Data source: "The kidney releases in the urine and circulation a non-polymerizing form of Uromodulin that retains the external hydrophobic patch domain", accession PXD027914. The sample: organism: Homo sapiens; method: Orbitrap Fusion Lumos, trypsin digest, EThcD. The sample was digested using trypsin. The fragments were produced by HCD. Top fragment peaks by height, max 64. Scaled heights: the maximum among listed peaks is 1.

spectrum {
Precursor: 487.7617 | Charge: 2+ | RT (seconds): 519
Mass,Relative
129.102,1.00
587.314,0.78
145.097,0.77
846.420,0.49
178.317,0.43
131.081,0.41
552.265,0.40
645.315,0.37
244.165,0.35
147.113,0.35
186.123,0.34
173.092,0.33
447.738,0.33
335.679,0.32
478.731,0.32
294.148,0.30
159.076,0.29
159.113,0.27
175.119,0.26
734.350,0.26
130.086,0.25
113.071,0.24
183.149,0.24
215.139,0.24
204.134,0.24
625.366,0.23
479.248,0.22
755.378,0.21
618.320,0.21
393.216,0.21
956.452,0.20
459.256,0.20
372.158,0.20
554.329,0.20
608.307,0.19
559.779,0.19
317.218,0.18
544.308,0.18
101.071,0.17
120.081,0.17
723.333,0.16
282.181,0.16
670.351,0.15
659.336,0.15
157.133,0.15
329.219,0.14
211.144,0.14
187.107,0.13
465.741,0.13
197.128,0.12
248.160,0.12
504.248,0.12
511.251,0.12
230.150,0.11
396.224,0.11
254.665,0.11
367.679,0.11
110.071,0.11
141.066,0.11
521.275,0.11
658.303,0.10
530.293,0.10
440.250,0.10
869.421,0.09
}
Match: KGDEVELGK
Estimated probability: 65%
Close rivals: KADDVELGK [35%]
The evidence is split between these peptides.
Ions assigned, taking the likeliest candidate:
* 147.113 = y1
* 204.134 = y2
* 317.218 = y3
* 846.420 = y8
* 186.123 = b2
* 658.303 = b6
* 129.102 = y1-H2O
* 130.086 = y1-NH3
* 187.107 = y2-NH3
* 511.251 = b5-H2O
* 479.248 = prec-NH3 2+
Likely also present: TASVFSNHAERDK, charge 3, m/z 487.91; its peaks: b2 173.092, y5 618.320, y6 755.378, y7 869.421, y8 956.452